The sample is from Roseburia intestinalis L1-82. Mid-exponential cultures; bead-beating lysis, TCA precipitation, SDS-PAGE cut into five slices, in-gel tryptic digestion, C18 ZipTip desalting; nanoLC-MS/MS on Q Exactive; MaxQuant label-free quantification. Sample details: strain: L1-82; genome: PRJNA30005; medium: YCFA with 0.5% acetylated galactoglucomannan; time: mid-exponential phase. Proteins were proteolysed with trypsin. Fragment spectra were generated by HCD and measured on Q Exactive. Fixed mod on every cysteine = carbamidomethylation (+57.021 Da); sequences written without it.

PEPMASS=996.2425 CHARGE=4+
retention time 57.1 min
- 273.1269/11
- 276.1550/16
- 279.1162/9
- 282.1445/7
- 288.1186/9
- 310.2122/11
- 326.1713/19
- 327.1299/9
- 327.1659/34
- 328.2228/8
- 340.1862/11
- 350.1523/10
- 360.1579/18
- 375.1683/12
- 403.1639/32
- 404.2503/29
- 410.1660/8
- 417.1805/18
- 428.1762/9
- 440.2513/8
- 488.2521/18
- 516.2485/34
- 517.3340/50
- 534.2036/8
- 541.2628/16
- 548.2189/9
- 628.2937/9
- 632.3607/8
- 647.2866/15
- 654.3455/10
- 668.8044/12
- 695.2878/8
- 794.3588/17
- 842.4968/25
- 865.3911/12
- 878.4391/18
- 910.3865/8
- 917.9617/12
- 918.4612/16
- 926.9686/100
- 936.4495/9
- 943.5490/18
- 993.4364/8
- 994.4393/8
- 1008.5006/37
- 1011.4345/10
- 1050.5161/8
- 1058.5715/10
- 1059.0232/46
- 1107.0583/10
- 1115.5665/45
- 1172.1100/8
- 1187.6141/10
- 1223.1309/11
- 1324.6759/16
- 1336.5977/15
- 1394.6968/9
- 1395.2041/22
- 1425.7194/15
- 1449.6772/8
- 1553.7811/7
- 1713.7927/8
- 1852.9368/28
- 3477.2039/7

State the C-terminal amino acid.
Lysine, written K.

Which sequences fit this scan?
GVDMIMFAESLGGTETLITYPTTQTHEDTPLDIKEK
Estimated probability: 99%

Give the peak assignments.
mz,ion
926.97,y16++
517.33,y4
1059.02,y18++
1115.57,y19++
1008.50,y17++
516.25,b5
403.16,b4
404.25,y3
1852.94,y16
842.50,y7
1395.20,y25++ M+1
326.17,internal-PLD
360.16,internal-DMI
488.25,a5
878.44,y15++
943.55,y8
794.36,b7
276.16,y2
1324.68,y11
918.46,y16-NH3++
1425.72,y12
647.29,b6
865.39,b8
917.96,y16-H2O++
375.17,a4
310.21,internal-TLI-H2O
1107.06,y19-NH3++
350.15,internal-MFA
1058.57,y9
1187.61,y10
1394.70,y25++
288.12,internal-AES
279.12,internal-MF
328.22,internal-TLI
1050.52,y18-NH3++
632.36,y5
1172.11,y20++
994.44,b9
1553.78,y13

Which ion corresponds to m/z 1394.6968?
The ion y25++ gives the peak at m/z 1394.6968; it corresponds to the last 25 residues (GGTETLITYPTTQTHEDTPLDIKEK), charge 2+.